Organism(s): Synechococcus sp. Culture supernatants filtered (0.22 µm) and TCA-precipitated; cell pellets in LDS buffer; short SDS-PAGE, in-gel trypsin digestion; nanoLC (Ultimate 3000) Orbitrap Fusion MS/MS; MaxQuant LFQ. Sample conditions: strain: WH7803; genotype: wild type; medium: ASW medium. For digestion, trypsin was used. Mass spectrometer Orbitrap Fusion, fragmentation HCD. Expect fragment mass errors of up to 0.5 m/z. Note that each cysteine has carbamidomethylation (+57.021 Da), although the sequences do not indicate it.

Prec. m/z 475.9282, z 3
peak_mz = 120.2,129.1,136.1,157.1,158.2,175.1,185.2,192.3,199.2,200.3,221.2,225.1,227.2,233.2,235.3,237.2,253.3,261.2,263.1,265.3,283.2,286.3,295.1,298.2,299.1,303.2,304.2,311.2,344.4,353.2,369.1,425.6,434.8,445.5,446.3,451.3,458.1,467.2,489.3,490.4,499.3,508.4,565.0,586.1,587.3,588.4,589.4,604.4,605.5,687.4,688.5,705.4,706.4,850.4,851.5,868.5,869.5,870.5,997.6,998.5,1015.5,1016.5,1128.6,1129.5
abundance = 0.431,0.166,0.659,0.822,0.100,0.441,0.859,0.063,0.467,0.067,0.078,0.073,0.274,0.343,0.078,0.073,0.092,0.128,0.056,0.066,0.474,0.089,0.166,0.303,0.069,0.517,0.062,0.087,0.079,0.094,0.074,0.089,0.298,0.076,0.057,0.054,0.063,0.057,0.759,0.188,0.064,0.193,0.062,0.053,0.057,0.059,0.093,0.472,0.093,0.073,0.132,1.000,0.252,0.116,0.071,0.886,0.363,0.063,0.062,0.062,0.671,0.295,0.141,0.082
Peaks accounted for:
175.1	y1
303.2	y2
489.3	y4
604.4	y5
705.4	y6
353.2	y6²⁺
868.5	y7
434.8	y7²⁺
1015.5	y8
508.4	y8²⁺
1128.6	y9
565.0	y9²⁺
185.2	b2
298.2	b3
286.3	y2-NH3
587.3	y5-NH3
687.4	y6-H2O
344.4	y6-H2O²⁺
850.4	y7-H2O
997.6	y8-H2O
998.5	y8-NH3
499.3	y8-H2O²⁺
157.1	y1-H2O or a2
120.2	imm. F
136.1	imm. Y
490.4	y4 iso1
605.5	y5 iso1
706.4	y6 iso1
851.5	y7-H2O iso1
869.5	y7 iso1
1016.5	y8 iso1
1129.5	y9 iso1
Possible sequences:
1) LALLFYTDGEKR (99%)
Mods: none; Formula: C66H104N16O19; Error: -2.5 ppm; Intensity explained: 73%; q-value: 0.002; Neutral mass: 1424.763 Da; Residues whose order the peaks leave open: L1-A2, G9-E10